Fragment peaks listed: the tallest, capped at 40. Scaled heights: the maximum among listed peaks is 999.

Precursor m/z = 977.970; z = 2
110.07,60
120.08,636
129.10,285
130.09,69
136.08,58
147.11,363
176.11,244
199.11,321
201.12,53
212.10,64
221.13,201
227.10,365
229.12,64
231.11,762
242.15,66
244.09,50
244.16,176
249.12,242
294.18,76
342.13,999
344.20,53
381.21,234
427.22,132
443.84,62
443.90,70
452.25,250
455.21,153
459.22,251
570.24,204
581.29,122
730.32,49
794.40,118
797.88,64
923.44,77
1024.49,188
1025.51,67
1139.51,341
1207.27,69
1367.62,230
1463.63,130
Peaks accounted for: y1 = 147.11 | y2 = 294.18 | y3 = 381.21 | y4 = 452.25 | y5 = 581.29 | y7 = 794.40 | y8 = 923.44 | y9 = 1024.49 | y10 = 1139.51 | y12 = 1367.62 | b2 = 249.12 | y1-H2O = 129.10 | y1-NH3 = 130.09 | b2-H2O = 231.11 | b3-H2O = 344.20 | a2 = 221.13 | internal PE-CO = 199.11 | internal DI-CO = 201.12 | internal PE = 227.10 | internal DI = 229.12 | internal EN = 244.09 | internal PED = 342.13 | internal LPED = 455.21 | internal PEDID = 570.24 | imm F = 120.08
Leading candidate: FTLPEDIDTENVEASFK, 0.99
Share of listed intensity explained: 81% | Backbone bonds with an ion: 11 of 16 | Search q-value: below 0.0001 | From protein: Hsp20/alpha crystallin family protein (FUT82_15025, A0A0B7GWC2) | Residues whose order the peaks leave open: F1-T2, L3-E5, D6-I7, N11-V12

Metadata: Comparative genomics of bovine digital dermatitis treponemes, human treponemes and a bovine gastrointestinal treponeme, supported by shotgun proteomics of the sequenced strains grown in routine culture. Proteomes were used to confirm expression of genes unique to bovine strains, such as the phosphate utilisation cluster and the mannuronic acid sugar pathway. Protease for the digest: trypsin. For these measurements the instrument was Q Exactive.